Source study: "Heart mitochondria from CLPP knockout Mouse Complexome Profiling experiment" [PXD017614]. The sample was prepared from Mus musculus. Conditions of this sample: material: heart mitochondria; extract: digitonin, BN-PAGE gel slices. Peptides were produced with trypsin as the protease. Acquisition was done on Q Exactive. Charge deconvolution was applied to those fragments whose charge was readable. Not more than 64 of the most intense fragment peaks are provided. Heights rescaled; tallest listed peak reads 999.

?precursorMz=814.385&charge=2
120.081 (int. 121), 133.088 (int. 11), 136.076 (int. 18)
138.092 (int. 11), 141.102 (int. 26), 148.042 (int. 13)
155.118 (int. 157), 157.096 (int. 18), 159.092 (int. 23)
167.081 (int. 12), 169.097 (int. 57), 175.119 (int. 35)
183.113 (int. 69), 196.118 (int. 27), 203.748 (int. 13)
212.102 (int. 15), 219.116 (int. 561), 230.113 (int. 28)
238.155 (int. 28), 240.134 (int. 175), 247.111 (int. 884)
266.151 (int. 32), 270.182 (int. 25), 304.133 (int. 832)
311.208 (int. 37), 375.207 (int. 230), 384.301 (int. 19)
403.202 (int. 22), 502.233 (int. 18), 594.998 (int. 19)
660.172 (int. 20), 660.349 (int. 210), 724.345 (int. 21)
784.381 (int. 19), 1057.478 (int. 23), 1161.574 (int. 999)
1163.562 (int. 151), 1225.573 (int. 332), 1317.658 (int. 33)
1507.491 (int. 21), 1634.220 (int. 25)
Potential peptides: {"M(ox)VGVPAAFDM(ox)MLTGR": "weak", "M(ox)VGVPAAFDMM(ox)LTGR": "weak"}
The peaks do not settle the modification site.
From protein: Trifunctional enzyme subunit alpha, mitochondrial (Hadha, Q8BMS1)
Position in protein: 191-205
Fragment assignments, assuming the first: 120.081 = imm. F | 141.102 = internal-PA-CO | 157.096 = internal-VG | 169.097 = internal-PA | 175.119 = y1 | 183.113 = b2-CH4SO | 219.116 = a2 | 240.134 = b3-CH4SO | 247.111 = b2 | 304.133 = b3 | 375.207 = a4 | 403.202 = b4 | 502.233 = internal-PAAFD | 660.349 = y6-CH4SO | 724.345 = y6 | 1057.478 = y9 | 1161.574 = y11-CH4SO | 1225.573 = y11 | 1317.658 = y13-CH4SO